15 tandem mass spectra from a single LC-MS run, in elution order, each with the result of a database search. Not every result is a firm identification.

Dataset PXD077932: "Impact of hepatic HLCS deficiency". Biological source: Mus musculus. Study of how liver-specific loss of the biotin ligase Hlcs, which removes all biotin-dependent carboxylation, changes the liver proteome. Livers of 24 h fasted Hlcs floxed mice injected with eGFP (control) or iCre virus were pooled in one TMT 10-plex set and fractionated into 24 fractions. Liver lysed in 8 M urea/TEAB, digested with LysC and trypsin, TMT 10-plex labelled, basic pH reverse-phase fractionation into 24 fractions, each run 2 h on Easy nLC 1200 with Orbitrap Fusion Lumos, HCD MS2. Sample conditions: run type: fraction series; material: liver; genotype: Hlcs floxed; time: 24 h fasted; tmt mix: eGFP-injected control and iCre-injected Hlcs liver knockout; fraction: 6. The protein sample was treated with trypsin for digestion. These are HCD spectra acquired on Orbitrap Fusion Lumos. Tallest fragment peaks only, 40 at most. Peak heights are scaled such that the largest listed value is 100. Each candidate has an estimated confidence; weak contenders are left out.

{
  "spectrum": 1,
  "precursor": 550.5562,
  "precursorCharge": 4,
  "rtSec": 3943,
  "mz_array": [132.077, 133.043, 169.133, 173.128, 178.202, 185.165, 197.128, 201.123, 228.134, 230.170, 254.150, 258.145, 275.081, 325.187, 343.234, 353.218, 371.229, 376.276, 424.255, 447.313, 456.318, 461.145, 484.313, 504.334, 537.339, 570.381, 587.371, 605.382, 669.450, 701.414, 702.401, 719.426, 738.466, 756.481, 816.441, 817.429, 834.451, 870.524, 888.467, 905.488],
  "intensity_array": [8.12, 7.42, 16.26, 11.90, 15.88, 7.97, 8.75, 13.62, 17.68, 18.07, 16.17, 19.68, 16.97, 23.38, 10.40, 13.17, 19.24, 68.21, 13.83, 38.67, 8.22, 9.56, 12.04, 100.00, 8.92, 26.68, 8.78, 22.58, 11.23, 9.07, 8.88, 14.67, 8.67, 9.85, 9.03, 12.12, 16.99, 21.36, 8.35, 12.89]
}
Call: ISLGLPVGAVINC[+57.0215]ADNTGAK[+229.1629], confident, 99%
Mods: carbamidomethylation on C13 and a TMT 6/10/11-plex tag on K20
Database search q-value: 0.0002
Taxon: Mus musculus
Measured neutral mass: 2198.196 Da
Peak labels: C(cam) immonium = 133.043, internal PV-28 = 169.133, a2 = 173.128, internal PV = 197.128, b2 = 201.123, internal IN = 228.134, cleaved tag = 230.170, internal PVG = 254.150, internal SLG = 258.145, internal NC[+57.0215] = 275.081, internal PVGA = 325.187, a4 = 343.234, b4-18 = 353.218, b4 = 371.229, y1 = 376.276, internal PVGAV = 424.255, y2 = 447.313, a5 = 456.318, internal NC[+57.0215]AD = 461.145, b5 = 484.313, y3 = 504.334, internal PVGAVI = 537.339, y4-18 = 587.371, y4 = 605.382, y5-18 = 701.414, y5-17 = 702.401, y5 = 719.426, y6-18 = 816.441, y6-17 = 817.429, y6 = 834.451, y7-17 = 888.467, y7 = 905.488

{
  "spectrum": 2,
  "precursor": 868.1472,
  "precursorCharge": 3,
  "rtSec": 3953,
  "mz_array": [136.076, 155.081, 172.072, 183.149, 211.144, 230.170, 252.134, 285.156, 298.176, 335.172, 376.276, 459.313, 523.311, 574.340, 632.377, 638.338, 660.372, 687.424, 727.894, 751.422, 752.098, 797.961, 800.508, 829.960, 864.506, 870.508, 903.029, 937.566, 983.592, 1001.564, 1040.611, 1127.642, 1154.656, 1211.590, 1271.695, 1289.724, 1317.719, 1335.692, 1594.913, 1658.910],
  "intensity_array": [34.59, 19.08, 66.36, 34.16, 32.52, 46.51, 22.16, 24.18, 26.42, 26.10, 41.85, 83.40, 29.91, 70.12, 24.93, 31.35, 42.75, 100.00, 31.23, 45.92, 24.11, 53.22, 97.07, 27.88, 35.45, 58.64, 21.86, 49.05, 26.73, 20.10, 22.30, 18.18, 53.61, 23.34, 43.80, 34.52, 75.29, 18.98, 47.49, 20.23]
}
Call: GNLPPGPTPLPIIGNYHLIDM[+15.9949]K[+229.1629], confident, 99%
Mods: oxidation on M21 and a TMT 6/10/11-plex tag on K22
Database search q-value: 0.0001
Measured neutral mass: 2601.420 Da
Peak labels: Y immonium = 136.076, b2 = 172.072, cleaved tag = 230.170, internal PPG = 252.134, b3 = 285.156, y1 = 376.276, y2-64 = 459.313, y2 = 523.311, y3-64 = 574.340, y3 = 638.338, y4-64 = 687.424, y4 = 751.422, y12-64(2+) = 797.961, y5-64 = 800.508, y12(2+) = 829.960, y5 = 864.506, y6-64 = 937.566, y6 = 1001.564, b12 = 1154.656, y9-64 = 1271.695, y9 = 1335.692, y12-64 = 1594.913, y12 = 1658.910

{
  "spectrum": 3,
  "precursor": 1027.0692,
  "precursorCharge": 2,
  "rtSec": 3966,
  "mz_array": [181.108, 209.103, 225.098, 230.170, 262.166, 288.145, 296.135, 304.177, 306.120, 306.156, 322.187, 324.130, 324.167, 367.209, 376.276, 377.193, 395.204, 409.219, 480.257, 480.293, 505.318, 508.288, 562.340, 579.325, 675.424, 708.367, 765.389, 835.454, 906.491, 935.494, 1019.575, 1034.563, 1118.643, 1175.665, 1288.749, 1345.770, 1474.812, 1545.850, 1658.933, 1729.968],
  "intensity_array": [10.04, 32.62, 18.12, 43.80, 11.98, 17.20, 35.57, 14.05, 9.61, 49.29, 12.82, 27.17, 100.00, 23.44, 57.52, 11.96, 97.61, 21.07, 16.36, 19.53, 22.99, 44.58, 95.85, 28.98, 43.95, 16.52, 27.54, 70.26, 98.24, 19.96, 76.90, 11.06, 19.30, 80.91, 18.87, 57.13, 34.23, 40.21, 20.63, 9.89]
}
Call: VSHALAEGLGVIAC[+57.0215]IGEK[+229.1629], confident, 99%
Mods: carbamidomethylation on C14 and a TMT 6/10/11-plex tag on K18
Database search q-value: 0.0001
Taxon: Mus musculus
Measured neutral mass: 2052.124 Da
Peak labels: internal HA-28 = 181.108, internal HA = 209.103, internal SH = 225.098, cleaved tag = 230.170, internal SHA = 296.135, b3-18 = 306.156, internal HAL = 322.187, b3 = 324.167, a4 = 367.209, y1 = 376.276, b4-18 = 377.193, b4 = 395.204, internal SHAL = 409.219, a5 = 480.293, y2 = 505.318, b5 = 508.288, y3 = 562.340, b6 = 579.325, y4 = 675.424, b7 = 708.367, b8 = 765.389, y5 = 835.454, y6 = 906.491, b10 = 935.494, y7 = 1019.575, b11 = 1034.563, y8 = 1118.643, y9 = 1175.665, y10 = 1288.749, y11 = 1345.770, y12 = 1474.812, y13 = 1545.850, y14 = 1658.933, y15 = 1729.968

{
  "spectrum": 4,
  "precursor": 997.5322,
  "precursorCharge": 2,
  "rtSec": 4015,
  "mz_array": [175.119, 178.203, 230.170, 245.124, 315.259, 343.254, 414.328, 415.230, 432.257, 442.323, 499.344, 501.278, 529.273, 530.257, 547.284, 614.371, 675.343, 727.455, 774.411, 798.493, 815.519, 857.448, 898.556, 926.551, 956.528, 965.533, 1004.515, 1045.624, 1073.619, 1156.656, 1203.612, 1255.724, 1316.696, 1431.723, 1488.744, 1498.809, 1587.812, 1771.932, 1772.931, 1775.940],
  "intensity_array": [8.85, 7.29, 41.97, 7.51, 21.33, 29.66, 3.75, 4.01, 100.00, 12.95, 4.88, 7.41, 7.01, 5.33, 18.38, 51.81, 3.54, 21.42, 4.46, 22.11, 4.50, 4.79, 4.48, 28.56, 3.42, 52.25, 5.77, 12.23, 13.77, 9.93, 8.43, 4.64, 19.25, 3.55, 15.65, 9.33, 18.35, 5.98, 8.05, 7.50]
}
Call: [+229.1629]-IVGDLAQFM[+15.9949]VQN[+0.9840]GLSR, confident, 99%
Mods: a TMT 6/10/11-plex tag on the N-terminus, oxidation on M9 and deamidation on N12
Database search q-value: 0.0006
Measured neutral mass: 1993.050 Da
Peak labels: y1 = 175.119, cleaved tag = 230.170, y2-17 = 245.124, a1 = 315.259, b1 = 343.254, a2 = 414.328, y4-17 = 415.230, y4 = 432.257, b2 = 442.323, b3 = 499.344, y5-18 = 529.273, y5-17 = 530.257, y5 = 547.284, b4 = 614.371, y6 = 675.343, b5 = 727.455, y7 = 774.411, b6 = 798.493, y8-64 = 857.448, a7 = 898.556, b7 = 926.551, p-64(2+) = 965.533, y9-64 = 1004.515, a8 = 1045.624, b8 = 1073.619, b9-64 = 1156.656, y11-64 = 1203.612, b10-64 = 1255.724, y12-64 = 1316.696, y13-64 = 1431.723, y14-64 = 1488.744, b12-64 = 1498.809, y15-64 = 1587.812

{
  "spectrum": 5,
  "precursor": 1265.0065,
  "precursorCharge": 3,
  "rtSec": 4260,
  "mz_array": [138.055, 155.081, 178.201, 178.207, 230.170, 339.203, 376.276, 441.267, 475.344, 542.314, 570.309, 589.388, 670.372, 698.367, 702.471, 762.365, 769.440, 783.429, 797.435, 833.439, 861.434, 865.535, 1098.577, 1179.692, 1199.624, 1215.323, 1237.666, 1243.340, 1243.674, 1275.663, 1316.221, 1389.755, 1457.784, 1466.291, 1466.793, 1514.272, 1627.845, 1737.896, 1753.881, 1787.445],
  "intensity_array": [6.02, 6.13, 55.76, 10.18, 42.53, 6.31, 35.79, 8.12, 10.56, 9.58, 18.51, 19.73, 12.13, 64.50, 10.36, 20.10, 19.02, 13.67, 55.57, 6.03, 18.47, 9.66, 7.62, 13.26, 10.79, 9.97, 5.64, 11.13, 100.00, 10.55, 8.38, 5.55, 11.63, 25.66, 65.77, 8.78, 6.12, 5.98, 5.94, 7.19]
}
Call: [+229.1629]-M[+15.9949]QEQVPGFTPGLAILQVGDRDDSNLYINVK[+229.1629] isolated at M+1, fairly confident, 90%
Mods: a TMT 6/10/11-plex tag on the N-terminus, oxidation on M1 and a TMT 6/10/11-plex tag on K30
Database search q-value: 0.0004
Taxon: Mus musculus
Measured neutral mass: 3791.998 Da (M+1 peak)
Peak labels: cleaved tag = 230.170, internal PGLA = 339.203, y1 = 376.276, b2-64 = 441.267, y2 = 475.344, b3-64 = 570.309, y3 = 589.388, b4-64 = 698.367, y4 = 702.471, b4 = 762.365, y11(2+) = 783.429, b5-64 = 797.435, a5 = 833.439, b5 = 861.434, y5 = 865.535, b8-64 = 1098.577, y8 = 1179.692, b9-64 = 1199.624, p-64(3+) = 1243.340, p-64(3+) M+1 = 1243.674, y25-17(2+) = 1457.784, y25(2+) = 1466.291, b12-64 = 1466.793, y13 = 1737.896

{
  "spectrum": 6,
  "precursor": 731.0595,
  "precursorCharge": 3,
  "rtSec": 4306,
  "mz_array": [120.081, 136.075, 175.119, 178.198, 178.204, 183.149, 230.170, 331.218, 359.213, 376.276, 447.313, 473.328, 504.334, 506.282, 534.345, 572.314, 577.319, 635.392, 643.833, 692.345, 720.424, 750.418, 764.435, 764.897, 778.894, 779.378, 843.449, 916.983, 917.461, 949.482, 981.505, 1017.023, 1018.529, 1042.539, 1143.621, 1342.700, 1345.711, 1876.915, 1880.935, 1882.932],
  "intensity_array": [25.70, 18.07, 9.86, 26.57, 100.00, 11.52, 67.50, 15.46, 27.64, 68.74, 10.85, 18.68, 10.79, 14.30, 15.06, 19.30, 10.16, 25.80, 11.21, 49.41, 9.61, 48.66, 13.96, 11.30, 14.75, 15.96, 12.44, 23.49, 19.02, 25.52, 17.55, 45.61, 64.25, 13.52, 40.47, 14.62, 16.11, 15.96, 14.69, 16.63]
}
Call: [+229.1629]-EFADSLGVPFLETSAK[+229.1629] and a sodium ion in place of a proton (+21.982 Da), position not fixed by the fragments, fairly confident, 90%
Taxon: Mus musculus
Measured neutral mass: 2190.157 Da
Peak labels: F immonium = 120.081, cleaved tag = 230.170, a1 = 331.218, b1 = 359.213, y1 = 376.276, y2 = 447.313, b2 = 506.282, y3 = 534.345, y8(2+) = 572.314, b3 = 577.319, y4 = 635.392, b4 = 692.345, y12(2+) = 750.418, b5 = 779.378, y14(2+) = 843.449, y15(2+) = 916.983, b7 = 949.482, y8 = 1143.621

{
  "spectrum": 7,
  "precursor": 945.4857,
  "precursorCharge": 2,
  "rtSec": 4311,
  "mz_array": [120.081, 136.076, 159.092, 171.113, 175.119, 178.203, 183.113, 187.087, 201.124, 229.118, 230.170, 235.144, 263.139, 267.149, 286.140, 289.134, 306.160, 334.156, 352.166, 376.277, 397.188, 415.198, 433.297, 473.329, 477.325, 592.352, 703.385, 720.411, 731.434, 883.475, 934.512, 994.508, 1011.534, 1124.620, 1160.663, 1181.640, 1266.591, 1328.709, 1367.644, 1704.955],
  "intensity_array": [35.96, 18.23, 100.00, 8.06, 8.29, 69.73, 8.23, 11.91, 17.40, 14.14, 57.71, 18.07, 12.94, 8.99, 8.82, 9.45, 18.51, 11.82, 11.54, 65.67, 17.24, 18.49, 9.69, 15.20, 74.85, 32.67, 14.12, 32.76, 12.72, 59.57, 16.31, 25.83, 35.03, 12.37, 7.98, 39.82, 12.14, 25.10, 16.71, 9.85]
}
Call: EVWFFGLQYQDTK[+229.1629], confident, 99%
Mods: a TMT 6/10/11-plex tag on K13
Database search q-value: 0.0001
Taxon: Mus musculus
Measured neutral mass: 1888.957 Da
Peak labels: F immonium = 120.081, Y immonium = 136.076, W immonium = 159.092, internal GL = 171.113, a2 = 201.124, b2 = 229.118, cleaved tag = 230.170, internal WF-28 = 306.160, internal WF = 334.156, internal FFG = 352.166, y1 = 376.277, b3-18 = 397.188, b3 = 415.198, y2 = 477.325, y3 = 592.352, y4-17 = 703.385, y4 = 720.411, y5 = 883.475, y6-17 = 994.508, y6 = 1011.534, y7 = 1124.620, y8 = 1181.640, y9 = 1328.709

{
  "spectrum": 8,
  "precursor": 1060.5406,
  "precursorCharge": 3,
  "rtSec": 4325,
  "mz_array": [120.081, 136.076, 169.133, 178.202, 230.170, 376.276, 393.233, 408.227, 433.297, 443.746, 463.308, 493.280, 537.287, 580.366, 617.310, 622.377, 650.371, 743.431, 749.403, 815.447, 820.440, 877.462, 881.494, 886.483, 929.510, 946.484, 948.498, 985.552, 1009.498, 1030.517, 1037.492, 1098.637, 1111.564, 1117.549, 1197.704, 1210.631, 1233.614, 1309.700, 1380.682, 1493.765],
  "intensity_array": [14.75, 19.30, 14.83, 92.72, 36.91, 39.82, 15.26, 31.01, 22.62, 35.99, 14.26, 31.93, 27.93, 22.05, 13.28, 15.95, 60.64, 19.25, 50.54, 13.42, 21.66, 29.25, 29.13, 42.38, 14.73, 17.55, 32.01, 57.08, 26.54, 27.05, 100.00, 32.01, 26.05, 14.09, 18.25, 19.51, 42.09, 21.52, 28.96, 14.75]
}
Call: [+229.1629]-SGYIPSNYVVPADSIQAEEWYFGK[+229.1629] isolated at M+1, leaning, 75%; [+229.1629]-SGYIPSNYVVPADSIQ[+0.9840]AEEWYFGK[+229.1629], doubtful, 15%
Either deamidation, or the instrument picked a heavier isotope.
Taxon: Mus musculus
Measured neutral mass: 3178.600 Da (M+1 peak)
Peak labels (first sequence): F immonium = 120.081, Y immonium = 136.076, cleaved tag = 230.170, y1 = 376.276, y2 = 433.297, b3 = 537.287, y3 = 580.366, a4 = 622.377, b4 = 650.371, y4 = 743.431, y5 = 929.510, b7 = 948.498, b8 = 1111.564, b9 = 1210.631, b10 = 1309.700

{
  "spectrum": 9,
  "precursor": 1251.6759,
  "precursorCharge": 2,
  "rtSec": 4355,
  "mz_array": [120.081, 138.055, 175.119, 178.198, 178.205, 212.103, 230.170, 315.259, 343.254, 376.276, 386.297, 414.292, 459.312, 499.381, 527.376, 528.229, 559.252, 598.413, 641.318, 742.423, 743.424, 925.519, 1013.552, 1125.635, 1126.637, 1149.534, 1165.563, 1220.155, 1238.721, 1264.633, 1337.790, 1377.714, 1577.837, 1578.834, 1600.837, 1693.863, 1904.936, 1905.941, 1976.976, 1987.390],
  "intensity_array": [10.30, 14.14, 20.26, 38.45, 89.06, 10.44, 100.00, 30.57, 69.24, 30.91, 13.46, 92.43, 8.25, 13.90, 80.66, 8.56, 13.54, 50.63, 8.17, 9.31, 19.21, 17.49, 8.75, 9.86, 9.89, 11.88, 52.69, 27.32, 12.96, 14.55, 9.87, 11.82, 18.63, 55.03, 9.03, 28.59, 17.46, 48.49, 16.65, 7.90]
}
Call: [+229.1629]-IALAPDDSLLVPAGTSYVWER, fairly confident, 90%
Mods: a TMT 6/10/11-plex tag on the N-terminus
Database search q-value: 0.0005
Taxon: Mus musculus
Measured neutral mass: 2501.337 Da
Peak labels: y1 = 175.119, cleaved tag = 230.170, a1 = 315.259, b1 = 343.254, a2 = 386.297, b2 = 414.292, a3 = 499.381, b3 = 527.376, internal PDDSL = 528.229, b4 = 598.413, internal PDDSLL = 641.318, b7 = 925.519, b9 = 1125.635, b9 M+1 = 1126.637, y10 = 1165.563, b10 = 1238.721, y11 = 1264.633, b11 = 1337.790, y12 = 1377.714, y14 = 1577.837, y17 = 1904.936

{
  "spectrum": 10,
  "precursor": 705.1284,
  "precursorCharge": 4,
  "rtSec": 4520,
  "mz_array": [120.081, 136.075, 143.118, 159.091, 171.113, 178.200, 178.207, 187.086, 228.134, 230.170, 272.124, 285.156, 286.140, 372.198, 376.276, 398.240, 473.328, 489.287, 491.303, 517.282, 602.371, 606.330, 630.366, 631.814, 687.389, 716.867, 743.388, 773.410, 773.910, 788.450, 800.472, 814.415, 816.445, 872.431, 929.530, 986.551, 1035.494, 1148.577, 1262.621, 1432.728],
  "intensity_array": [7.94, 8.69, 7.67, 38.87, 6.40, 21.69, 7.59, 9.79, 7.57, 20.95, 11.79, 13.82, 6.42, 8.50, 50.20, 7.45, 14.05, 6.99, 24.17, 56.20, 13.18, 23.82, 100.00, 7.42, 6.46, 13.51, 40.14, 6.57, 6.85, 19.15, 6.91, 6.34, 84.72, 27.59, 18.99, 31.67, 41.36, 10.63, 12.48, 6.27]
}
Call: [+229.1629]-GTELWLGVDALGLNIYEHDDK[+229.1629] isolated at M+1, confident, 99%
Mods: a TMT 6/10/11-plex tag on the N-terminus and a TMT 6/10/11-plex tag on K21
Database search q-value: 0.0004
Taxon: Mus musculus
Measured neutral mass: 2816.484 Da (M+1 peak)
Peak labels: Y immonium = 136.075, internal LG-28 = 143.118, W immonium = 159.091, internal LG = 171.113, internal LN = 228.134, cleaved tag = 230.170, internal GVD = 272.124, internal GLN = 285.156, internal VDA = 286.140, y4(2+) = 372.198, y1 = 376.276, internal LGLN = 398.240, a3 = 489.287, y2 = 491.303, b3 = 517.282, a4 = 602.371, y3 = 606.330, b4 = 630.366, y8(2+) = 631.814, y10(2+) = 716.867, y4 = 743.388, y11(2+) = 773.410, y11(2+) M+1 = 773.910, a5 = 788.450, b5 = 816.445, y5 = 872.431, b6 = 929.530, b7 = 986.551, y6 = 1035.494, y7 = 1148.577, y8 = 1262.621, y10 = 1432.728

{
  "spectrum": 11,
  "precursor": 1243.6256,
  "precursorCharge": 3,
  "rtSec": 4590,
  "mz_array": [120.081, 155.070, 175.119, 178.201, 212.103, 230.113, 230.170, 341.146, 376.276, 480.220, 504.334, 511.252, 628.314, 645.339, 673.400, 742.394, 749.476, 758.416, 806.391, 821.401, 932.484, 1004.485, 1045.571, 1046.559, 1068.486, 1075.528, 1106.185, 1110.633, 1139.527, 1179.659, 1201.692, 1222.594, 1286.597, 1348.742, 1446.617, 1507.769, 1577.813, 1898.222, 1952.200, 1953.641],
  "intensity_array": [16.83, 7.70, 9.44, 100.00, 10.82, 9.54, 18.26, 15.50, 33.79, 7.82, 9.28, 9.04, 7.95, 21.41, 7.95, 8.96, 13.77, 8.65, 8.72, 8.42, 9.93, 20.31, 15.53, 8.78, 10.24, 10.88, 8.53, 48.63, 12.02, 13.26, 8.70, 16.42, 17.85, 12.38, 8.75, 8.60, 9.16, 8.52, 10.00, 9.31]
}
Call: [+229.1629]-DGM[+15.9949]GTVFDAFPDQVAIQLNDTHPALAIPELMR isolated at M+1, leaning, 80%; another sequence or form, doubtful, 20%
Measured neutral mass: 3727.855 Da (M+1 peak)
Peak labels: F immonium = 120.081, y1 = 175.119, cleaved tag = 230.170, internal PDQ = 341.146, internal PDQVA = 511.252, y5-17 = 628.314, y5 = 645.339, b6-64 = 742.394, y6 = 758.416, b6 = 806.391, b8-64 = 1004.485, b8 = 1068.486, b9-64 = 1075.528, y10 = 1110.633, b9 = 1139.527, b10-64 = 1222.594, b10 = 1286.597, y12 = 1348.742, y14 = 1577.813

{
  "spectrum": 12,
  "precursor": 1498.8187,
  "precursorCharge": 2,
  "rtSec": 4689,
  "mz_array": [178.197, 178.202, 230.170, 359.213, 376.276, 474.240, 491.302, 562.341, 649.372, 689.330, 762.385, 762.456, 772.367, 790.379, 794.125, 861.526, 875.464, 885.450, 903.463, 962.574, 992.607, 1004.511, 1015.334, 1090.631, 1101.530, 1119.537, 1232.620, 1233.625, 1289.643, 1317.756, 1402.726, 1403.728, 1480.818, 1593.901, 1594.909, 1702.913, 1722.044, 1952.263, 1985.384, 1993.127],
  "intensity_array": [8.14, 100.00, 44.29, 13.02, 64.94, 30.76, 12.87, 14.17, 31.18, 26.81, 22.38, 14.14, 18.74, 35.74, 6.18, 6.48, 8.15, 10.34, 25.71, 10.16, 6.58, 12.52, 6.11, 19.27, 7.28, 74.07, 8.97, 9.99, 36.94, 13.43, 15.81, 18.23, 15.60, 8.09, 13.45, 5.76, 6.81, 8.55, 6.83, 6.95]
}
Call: [+229.1629]-EDTNTITDLGILYGGIGATVISADK[+229.1629] isolated at M+1, confident, 99%
Mods: a TMT 6/10/11-plex tag on the N-terminus and a TMT 6/10/11-plex tag on K25
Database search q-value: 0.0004
Taxon: Mus musculus
Measured neutral mass: 2995.623 Da (M+1 peak)
Peak labels: cleaved tag = 230.170, b1 = 359.213, y1 = 376.276, b2 = 474.240, y2 = 491.302, y3 = 562.341, y4 = 649.372, b4 = 689.330, a5 = 762.385, y5 = 762.456, b5-18 = 772.367, b5 = 790.379, y6 = 861.526, a6 = 875.464, b6-18 = 885.450, b6 = 903.463, y7 = 962.574, b7 = 1004.511, y9 = 1090.631, b8-18 = 1101.530, b8 = 1119.537, b9 = 1232.620, b9 M+1 = 1233.625, b10 = 1289.643, y12 = 1317.756, b11 = 1402.726, b11 M+1 = 1403.728, y13 = 1480.818, y14 = 1593.901, y14 M+1 = 1594.909

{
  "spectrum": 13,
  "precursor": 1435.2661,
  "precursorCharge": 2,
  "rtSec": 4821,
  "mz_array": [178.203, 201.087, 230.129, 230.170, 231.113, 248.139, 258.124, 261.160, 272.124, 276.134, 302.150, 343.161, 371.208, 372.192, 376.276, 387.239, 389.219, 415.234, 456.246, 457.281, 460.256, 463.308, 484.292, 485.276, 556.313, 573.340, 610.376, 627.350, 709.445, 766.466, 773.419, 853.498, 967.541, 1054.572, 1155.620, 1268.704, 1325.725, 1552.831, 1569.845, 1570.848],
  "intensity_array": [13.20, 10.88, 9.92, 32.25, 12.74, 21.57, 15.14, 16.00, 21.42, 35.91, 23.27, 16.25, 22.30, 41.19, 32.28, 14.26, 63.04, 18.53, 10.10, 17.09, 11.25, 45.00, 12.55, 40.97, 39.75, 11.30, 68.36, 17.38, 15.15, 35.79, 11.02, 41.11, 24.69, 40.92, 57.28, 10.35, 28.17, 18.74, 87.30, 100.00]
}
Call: QFLLAAEAIDDIPFGITSNSGVFSK[+229.1629], confident, 99%
Mods: a TMT 6/10/11-plex tag on K25
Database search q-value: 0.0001
Taxon: Mus musculus
Measured neutral mass: 2868.518 Da
Peak labels: internal AE = 201.087, cleaved tag = 230.170, a2 = 248.139, b2-18 = 258.124, internal FL = 261.160, internal AAE = 272.124, b2 = 276.134, internal PFG = 302.150, internal AAEA = 343.161, b3-18 = 371.208, b3-17 = 372.192, y1 = 376.276, b3 = 389.219, internal IPFG = 415.234, y2 = 463.308, b4-18 = 484.292, b4-17 = 485.276, b5-17 = 556.313, b5 = 573.340, y3 = 610.376, b6-17 = 627.350, y4 = 709.445, y5 = 766.466, b7 = 773.419, y6 = 853.498, y7 = 967.541, y8 = 1054.572, y9 = 1155.620, y10 = 1268.704, y11 = 1325.725, y13-17 = 1552.831, y13 = 1569.845, y13 M+1 = 1570.848

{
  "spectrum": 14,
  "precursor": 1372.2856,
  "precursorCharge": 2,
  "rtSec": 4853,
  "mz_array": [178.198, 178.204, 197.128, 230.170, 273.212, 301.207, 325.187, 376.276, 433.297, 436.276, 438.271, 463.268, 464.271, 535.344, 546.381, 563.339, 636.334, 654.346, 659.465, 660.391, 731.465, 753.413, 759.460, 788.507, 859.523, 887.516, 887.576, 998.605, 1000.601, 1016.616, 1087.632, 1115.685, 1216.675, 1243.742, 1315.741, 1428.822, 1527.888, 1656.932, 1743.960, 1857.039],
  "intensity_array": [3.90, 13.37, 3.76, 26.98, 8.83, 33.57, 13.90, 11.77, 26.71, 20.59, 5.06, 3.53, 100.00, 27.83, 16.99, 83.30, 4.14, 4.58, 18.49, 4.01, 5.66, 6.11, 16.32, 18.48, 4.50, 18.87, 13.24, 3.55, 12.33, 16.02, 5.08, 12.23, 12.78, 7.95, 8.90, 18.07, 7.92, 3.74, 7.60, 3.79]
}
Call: [+229.1629]-AYVPVQLSEVGQQVEVELLGK[+229.1629], confident, 99%
Mods: a TMT 6/10/11-plex tag on the N-terminus and a TMT 6/10/11-plex tag on K21
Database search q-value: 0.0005
Taxon: Mus musculus
Measured neutral mass: 2742.557 Da
Peak labels: internal VP = 197.128, cleaved tag = 230.170, a1 = 273.212, b1 = 301.207, internal PVQ = 325.187, y1 = 376.276, y2 = 433.297, a2 = 436.276, internal PVQL = 438.271, b2 = 464.271, a3 = 535.344, y3 = 546.381, b3 = 563.339, internal PVQLSE = 654.346, y4 = 659.465, b4 = 660.391, a5 = 731.465, b5 = 759.460, y5 = 788.507, a6 = 859.523, b6 = 887.516, y6 = 887.576, y7-18 = 998.605, b7 = 1000.601, y7 = 1016.616, b8 = 1087.632, y8 = 1115.685, b9 = 1216.675, y9 = 1243.742, b10 = 1315.741, y11 = 1428.822, y12 = 1527.888, y13 = 1656.932, y14 = 1743.960, y15 = 1857.039

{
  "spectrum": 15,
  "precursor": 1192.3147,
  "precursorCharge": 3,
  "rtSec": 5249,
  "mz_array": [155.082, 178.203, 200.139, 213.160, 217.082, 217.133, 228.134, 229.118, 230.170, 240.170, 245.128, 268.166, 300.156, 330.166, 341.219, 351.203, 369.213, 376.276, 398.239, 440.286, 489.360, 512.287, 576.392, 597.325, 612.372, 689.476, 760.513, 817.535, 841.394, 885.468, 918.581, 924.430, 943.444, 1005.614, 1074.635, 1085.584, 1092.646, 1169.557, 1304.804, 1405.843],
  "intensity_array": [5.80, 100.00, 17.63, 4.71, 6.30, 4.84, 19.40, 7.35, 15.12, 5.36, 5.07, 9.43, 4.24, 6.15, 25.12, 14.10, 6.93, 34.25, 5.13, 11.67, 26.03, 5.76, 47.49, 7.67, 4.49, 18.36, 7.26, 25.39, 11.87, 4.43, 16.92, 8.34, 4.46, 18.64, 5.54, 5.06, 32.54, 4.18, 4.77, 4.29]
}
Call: NILVATGSEVTPFPGITIDEDTIVSSTGALSLK[+229.1629], confident, 99%
Mods: a TMT 6/10/11-plex tag on K33
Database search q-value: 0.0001
Taxon: Mus musculus
Measured neutral mass: 3573.922 Da
Peak labels: internal PG = 155.082, a2 = 200.139, internal LV = 213.160, internal SE = 217.082, internal PF-28 = 217.133, b2 = 228.134, internal EV = 229.118, cleaved tag = 230.170, internal PF = 245.128, internal PGI = 268.166, internal EVT = 330.166, b3 = 341.219, internal PGIT = 369.213, y1 = 376.276, b4 = 440.286, y2 = 489.360, internal PFPGI = 512.287, y3 = 576.392, internal PGITID = 597.325, b6 = 612.372, y4 = 689.476, y5 = 760.513, y6 = 817.535, b9 = 885.468, y7 = 918.581, y8 = 1005.614, y9-18 = 1074.635, b11 = 1085.584, y9 = 1092.646, y11 = 1304.804, y12 = 1405.843